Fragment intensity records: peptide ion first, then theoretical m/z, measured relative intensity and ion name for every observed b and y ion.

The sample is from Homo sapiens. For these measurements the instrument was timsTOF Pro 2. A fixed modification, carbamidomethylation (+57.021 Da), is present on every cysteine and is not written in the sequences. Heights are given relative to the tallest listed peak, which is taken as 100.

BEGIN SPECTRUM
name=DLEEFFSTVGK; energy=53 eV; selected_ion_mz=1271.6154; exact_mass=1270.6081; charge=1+
 mass/charge    rel. int.          Ion
     404.250          100           y4
     969.420           83           b8
     487.203           78           b4
     638.351           58           y6
     868.372           58           b7
     634.272           57           b5
     358.161           56           b3
     781.340           47           b6
     914.462           30           y8
END SPECTRUM

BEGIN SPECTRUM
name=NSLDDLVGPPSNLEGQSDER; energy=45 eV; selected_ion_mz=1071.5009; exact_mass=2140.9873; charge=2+
 mass/charge    rel. int.          Ion
     430.193          100           b4
     545.220           69           b5
     304.162           57           y2
     419.188           56           y3
     814.394           48           b8
     658.304           48           b6
    1484.698           44          y14
     757.373           42           b7
    1385.629           20          y13
     691.301           20           y6
    1328.608           15          y12
END SPECTRUM

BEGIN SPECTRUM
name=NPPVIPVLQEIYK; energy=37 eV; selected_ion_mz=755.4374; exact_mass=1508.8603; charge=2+
 mass/charge    rel. int.          Ion
     989.567          100           y8
     521.308           73           b5
     423.260           72           y3
     408.224           71           b4
     892.514           67           y7
     717.429           66           b7
     680.361           65           y5
    1102.651           62           y9
     793.445           44           y6
     310.176           41           y2
    1201.719           34          y10
    1298.772           27          y11
END SPECTRUM

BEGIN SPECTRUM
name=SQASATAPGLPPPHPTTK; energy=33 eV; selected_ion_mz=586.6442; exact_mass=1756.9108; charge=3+
 mass/charge    rel. int.          Ion
     874.478          100           y8
     287.135           70           b3
     389.216           63         y7^2
     446.261           58           y4
     216.098           51           b2
     248.160           51           y2
     571.322           50        y11^2
     374.167           47           b4
     437.743           47         y8^2
     546.252           45           b6
     617.289           45           b7
    1141.636           40          y11
    1044.584           40          y10
     494.285           39         y9^2
     680.373           35           y6
     777.425           33           y7
     987.562           32           y9
     736.399           31        y15^2
     771.363           28           b9
     583.320           26           y5
     705.362            8        b15^2
END SPECTRUM

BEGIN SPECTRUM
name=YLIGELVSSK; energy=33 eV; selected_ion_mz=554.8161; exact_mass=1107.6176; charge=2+
 mass/charge    rel. int.          Ion
     832.477          100           y8
     719.393           51           y7
     321.177           42           y3
     277.155           33           b2
     234.145           32           y2
     420.245           28           y4
     533.329           22           y5
     662.372           19           y6
     447.260           18           b4
     962.519           14           b9
     945.562           12           y9
END SPECTRUM

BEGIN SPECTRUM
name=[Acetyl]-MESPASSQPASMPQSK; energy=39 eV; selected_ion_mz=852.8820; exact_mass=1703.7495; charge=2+
 mass/charge    rel. int.          Ion
     459.256          100           y4
     973.477           99           y9
     390.133           94           b3
     590.297           74           y5
     558.223           66           b5
     732.287           66           b7
     645.255           61           b6
     845.419           58           y8
     303.101           57           b2
     677.329           52           y6
    1218.578           41          y12
    1147.541           39          y11
    1060.509           28          y10
    1315.631            6          y13
END SPECTRUM

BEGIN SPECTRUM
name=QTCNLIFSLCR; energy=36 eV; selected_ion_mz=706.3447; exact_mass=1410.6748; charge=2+
 mass/charge    rel. int.          Ion
    1022.545          100           y8
     795.418           67           y6
     335.150           63           y2
     504.187           52           b4
     617.271           50           b5
    1182.576           49           y9
     908.502           45           y7
     535.266           40           y4
     682.334           35           y5
END SPECTRUM

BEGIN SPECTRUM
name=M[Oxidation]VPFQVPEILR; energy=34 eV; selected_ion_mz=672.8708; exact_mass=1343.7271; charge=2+
 mass/charge    rel. int.          Ion
     247.111          100           b2
     726.451           58           y6
     344.164           48           b3
     718.359           46           b6
     491.232           43           b4
    1001.578           40           y8
     288.203           39           y2
    1098.631           37           y9
     627.382           36           y5
     854.509           28           y7
     619.291           28           b5
END SPECTRUM